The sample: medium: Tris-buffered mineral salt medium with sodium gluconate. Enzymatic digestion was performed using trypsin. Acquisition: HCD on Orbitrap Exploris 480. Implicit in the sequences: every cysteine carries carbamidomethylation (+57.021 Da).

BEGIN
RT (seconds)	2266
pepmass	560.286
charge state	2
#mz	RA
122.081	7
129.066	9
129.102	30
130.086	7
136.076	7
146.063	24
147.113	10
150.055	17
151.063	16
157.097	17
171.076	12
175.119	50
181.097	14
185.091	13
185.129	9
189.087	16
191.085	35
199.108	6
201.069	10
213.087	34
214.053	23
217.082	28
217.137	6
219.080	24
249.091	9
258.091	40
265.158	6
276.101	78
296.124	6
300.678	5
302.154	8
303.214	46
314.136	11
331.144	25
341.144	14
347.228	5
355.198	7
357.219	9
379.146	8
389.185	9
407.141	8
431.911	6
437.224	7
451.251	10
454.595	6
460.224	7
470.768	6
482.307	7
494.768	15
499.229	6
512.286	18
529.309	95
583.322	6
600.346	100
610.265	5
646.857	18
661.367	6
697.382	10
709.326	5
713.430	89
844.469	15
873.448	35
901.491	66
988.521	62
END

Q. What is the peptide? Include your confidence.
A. MSGMLAPEKR
Estimated probability: 99%

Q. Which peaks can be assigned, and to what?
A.
ion	m/z
y5	600.346
y4	529.309
y6	713.430
b3	276.101
y8	901.491
y9	988.521
y1	175.119
y2	303.214
b3-H2O	258.091
a2	191.085
b2	219.080
y4-NH3	512.286
y7	844.469
y9 2+	494.768
y8 2+	451.251
b2-H2O	201.069
int SGML	389.185
int LA	185.129
y6 2+	357.219
a4	379.146
int GML	302.154
b4	407.141
int PEK	355.198
y5-NH3	583.322
y5 2+	300.678

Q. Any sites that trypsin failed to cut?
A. 1: after K9.

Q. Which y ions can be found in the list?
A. y1, y2, y4, y5, y6, y7, y8 and y9.

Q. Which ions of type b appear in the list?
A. b2, b3 and b4.